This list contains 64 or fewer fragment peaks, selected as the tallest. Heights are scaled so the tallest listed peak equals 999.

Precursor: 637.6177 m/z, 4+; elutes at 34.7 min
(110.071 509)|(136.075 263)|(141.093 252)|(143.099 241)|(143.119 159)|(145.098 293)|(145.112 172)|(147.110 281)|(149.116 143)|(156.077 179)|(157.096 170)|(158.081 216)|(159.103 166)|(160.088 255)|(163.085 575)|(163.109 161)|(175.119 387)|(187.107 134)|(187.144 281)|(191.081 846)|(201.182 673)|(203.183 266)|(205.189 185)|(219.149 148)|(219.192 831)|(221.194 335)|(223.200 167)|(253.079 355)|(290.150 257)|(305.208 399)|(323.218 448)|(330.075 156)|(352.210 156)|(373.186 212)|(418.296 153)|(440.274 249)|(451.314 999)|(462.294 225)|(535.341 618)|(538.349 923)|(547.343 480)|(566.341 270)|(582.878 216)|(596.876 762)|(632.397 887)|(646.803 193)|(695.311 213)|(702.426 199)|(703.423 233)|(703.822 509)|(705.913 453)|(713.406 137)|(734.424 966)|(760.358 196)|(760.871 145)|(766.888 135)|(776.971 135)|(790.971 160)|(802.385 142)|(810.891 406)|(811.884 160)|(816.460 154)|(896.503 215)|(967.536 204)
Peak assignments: 451.31 (y1 +K(itraq8)), 538.35 (y2 +S), 896.50 (y6), 967.54 (y7 +A), 462.29 (b3^2+ +(itraq8)-K(itraq8)AD), 547.34 (b5^2+ +IG), 596.88 (b6^2+ +V), 632.40 (b7^2+ +A), 705.91 (b8^2+ +M(ox)), 734.42 (b9^2+ +G), 790.97 (b10^2+ +I)
ID: (itraq8)-K(itraq8)ADIGVAM(ox)GIAGSDVSK(itraq8)
Confidence: 0.99
Modified residues: an iTRAQ 8-plex tag on the N-terminus, an iTRAQ 8-plex tag on K1, oxidation on M8 and an iTRAQ 8-plex tag on K17; Formula: C89[13C]21H191N28[15N]3O34S; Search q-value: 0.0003; Neutral mass: 2546.442 Da

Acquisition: Biological source: Penaeus vannamei. Sample conditions: material: hepatopancreas; treatment: white spot syndrome virus infection; time: 12 h post infection. The protease used was trypsin. The mass spectrometer was Q Exactive HF.